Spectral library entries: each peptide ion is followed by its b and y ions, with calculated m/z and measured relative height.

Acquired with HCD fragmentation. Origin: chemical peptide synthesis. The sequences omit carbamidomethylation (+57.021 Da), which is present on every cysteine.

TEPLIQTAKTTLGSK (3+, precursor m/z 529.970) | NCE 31
147.1128 7 y1
231.0975 27 b2
234.1448 3 y2
291.1663 4 y3
404.2504 1 y4
505.2980 1 y5
517.7957 5 y10²⁺
574.3377 24 y11²⁺
606.3457 5 y6
630.8797 16 y12²⁺
679.4061 100 y13²⁺
734.4407 4 y7
805.4778 4 y8
906.5255 7 y9
1034.5841 5 y10
1147.6681 3 y11

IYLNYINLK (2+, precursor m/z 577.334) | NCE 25
147.1128 3 y1
260.1969 2 y2
277.1547 55 b2
374.2398 8 y3
390.2387 6 b3
439.2607 5 y7²⁺
487.3239 9 y4
504.2816 3 b4
520.7924 7 y8²⁺
650.3872 11 y5
667.3450 2 b5
764.4301 40 y6
877.5142 100 y7
1040.5775 25 y8

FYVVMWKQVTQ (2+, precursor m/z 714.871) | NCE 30
147.0764 48 y1
248.1241 39 y2
311.1390 100 b2
410.2074 48 b3
475.2511 7 y4
509.2758 12 b4
510.2708 3 y8²⁺
603.3461 24 y5
640.3163 5 b5
641.3367 2 y10²⁺
789.4254 29 y6
826.3956 5 b6
920.4658 29 y7
1019.5342 21 y8
1082.5492 7 b8
1118.6027 9 y9
1181.6176 10 b9
1282.6653 4 b10

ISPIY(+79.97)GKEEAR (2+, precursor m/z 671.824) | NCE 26
201.1234 2 b2
246.1561 2 y2
571.7657 100 y9²⁺
615.2817 18 y10²⁺
654.2899 2 b5
689.3577 3 y6
932.3873 4 y7
1045.4714 1 y8
1097.4915 1 b9
1142.5242 5 y9

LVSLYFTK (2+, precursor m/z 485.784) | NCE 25
147.1128 1 y1
213.1598 33 b2
248.1605 3 y2
300.1918 3 b3
395.2289 4 y3
558.2922 7 y4
671.3763 4 y5
758.4083 100 y6
857.4767 8 y7

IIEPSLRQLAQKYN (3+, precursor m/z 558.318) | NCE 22
133.0608 14 y1
227.1754 42 b2
356.2180 15 b3
552.2776 2 y4
610.8409 1 y10²⁺
623.3148 2 y5
659.3673 77 y11²⁺
723.8886 100 y12²⁺
780.4307 14 y13²⁺

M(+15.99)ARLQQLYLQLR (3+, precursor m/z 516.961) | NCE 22
175.1190 2 y1
265.1765 5 y4²⁺
288.2030 5 y2
308.6654 12 b5²⁺
346.7081 14 y5²⁺
372.6947 77 b6²⁺
403.2502 4 y6²⁺
416.2616 23 y3
429.2367 43 b7²⁺
467.2794 2 y7²⁺
488.2650 4 b4
510.7684 18 b8²⁺
529.3456 62 y4
567.3104 4 b9²⁺
616.3235 17 b5
631.3397 1 b10²⁺
692.4090 100 y5
701.4199 3 y11²⁺
744.3821 38 b6
805.4930 23 y6
857.4662 21 b7
933.5516 6 y7
1020.5295 4 b8